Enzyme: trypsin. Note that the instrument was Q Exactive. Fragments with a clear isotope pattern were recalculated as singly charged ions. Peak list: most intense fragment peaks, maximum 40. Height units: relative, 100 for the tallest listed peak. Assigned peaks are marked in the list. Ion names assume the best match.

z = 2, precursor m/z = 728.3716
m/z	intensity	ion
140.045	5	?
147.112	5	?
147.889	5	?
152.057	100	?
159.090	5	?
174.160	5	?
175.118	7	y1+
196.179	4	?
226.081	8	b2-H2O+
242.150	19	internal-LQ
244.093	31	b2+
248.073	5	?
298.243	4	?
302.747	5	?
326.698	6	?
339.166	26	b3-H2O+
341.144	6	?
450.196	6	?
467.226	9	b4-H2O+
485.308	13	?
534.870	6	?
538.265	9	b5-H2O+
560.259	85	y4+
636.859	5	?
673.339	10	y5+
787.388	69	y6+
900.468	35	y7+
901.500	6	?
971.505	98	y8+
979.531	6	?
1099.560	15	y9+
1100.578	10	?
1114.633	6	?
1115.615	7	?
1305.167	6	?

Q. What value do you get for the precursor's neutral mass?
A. 1454.729 Da; that is (m/z − 1.00728) times 2.

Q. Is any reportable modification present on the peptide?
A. Yes, carbamidomethylation on C11.

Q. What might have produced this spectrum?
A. ENLQAINLPQC[+57.0215]R [confident]

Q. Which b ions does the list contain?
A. b2.